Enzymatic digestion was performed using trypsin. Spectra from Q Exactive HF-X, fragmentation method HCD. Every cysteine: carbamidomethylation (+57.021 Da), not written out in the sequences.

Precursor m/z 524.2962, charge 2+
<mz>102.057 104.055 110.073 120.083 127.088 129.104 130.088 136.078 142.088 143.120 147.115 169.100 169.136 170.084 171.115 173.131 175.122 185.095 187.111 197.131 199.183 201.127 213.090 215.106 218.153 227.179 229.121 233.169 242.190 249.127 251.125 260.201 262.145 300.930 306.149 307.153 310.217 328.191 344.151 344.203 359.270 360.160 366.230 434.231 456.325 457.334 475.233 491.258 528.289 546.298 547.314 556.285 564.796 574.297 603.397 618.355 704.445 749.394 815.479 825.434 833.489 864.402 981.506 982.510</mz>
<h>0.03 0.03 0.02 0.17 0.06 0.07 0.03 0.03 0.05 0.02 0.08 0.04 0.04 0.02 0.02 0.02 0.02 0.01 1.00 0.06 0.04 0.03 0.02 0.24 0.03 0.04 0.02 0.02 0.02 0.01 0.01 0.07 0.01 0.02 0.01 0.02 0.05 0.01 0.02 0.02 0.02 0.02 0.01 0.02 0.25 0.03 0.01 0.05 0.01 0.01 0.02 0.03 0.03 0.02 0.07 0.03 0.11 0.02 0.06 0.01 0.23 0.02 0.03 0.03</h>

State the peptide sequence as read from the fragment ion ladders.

The neutral mass of the precursor (m/z 524.2962, 2+) is 1046.578 Da.

With water plus a proton (19.018) as the starting point, the y ladder from the C-terminus reads:
y1 147.115: +128.097 = K
y2 260.201: +113.086 = L/I
y3 359.270: +99.069 = V
y4 456.325: +97.055 = P
y5 603.397: +147.072 = F
y6 704.445: +101.048 = T
y7 833.489: +129.044 = E
Delta (MH+ - last y): 214.10 = a mass that would fit D + V

Start at 1.007 (a proton) and follow the b series from the N-terminus:
b2 215.106: +214.099 = a mass that would fit D + V
b3 344.151: +129.045 = E

Combined: {214.099}ETFPVLK. These steps give only the mass of each gap. Any L could be I.

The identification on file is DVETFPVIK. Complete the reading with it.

DV accounts for the 214.099 gap (calc. 214.095).
Whole peptide: calculated 1046.565 Da, measured 1046.578.

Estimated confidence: confident, 99%
Matched peaks: 102.057 immonium E | 120.083 immonium F | 129.104 y1-H2O | 130.088 y1-NH3 | 147.115 y1 | 169.136 internal PV-CO | 187.111 a2 | 197.131 internal PV | 201.127 internal VE-CO | 215.106 b2 | 229.121 internal VE | 242.190 y2-H2O | 249.127 internal TF | 260.201 y2 | 310.217 internal PVI | 344.151 b3 | 344.203 internal FPV | 359.270 y3 | 456.325 y4 | 603.397 y5 | 704.445 y6 | 815.479 y7-H2O | 833.489 y7
Further peaks fit a co-eluting peptide: AKYEGYLMALSEAK/3 at m/z 525.28, with 218.153 y2 | 434.231 y4 | 547.314 y5 | 618.355 y6 | 749.394 y7